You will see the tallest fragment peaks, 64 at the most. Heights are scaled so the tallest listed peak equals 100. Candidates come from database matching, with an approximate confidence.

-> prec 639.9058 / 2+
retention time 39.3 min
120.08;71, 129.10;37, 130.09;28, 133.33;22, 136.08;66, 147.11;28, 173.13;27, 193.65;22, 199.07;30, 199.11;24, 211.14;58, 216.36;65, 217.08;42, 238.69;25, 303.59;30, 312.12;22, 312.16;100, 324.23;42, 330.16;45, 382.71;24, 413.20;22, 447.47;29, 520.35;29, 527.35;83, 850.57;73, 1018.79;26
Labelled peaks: 147.11 y1, 527.35 y5, 850.57 y8, 217.08 b2, 330.16 b3, 129.10 y1-H2O, 130.09 y1-NH3, 199.07 b2-H2O, 312.16 b3-H2O, 211.14 int(PL), 324.23 int(PLI)
Interpretation: ESIVPLIPVLAK
Reliability: 0.90
PTMs: none
Formula: C61H107N13O16
Precursor mass error: +0.9 ppm
Share of listed intensity explained: 53%
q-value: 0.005
Observed mass: 1277.797 Da
Order not shown by the fragments: E1-S2, P5-I7, P8-A11

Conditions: The sample originates from Anncaliia algerae. Recorded for this sample: material: purified polar tubes from germinated spores; extract: total extract: 2.5% SDS with 100 mM DTT. The proteins underwent trypsin digestion. Peptides were fragmented with HCD and the spectra were recorded on Q Exactive HF.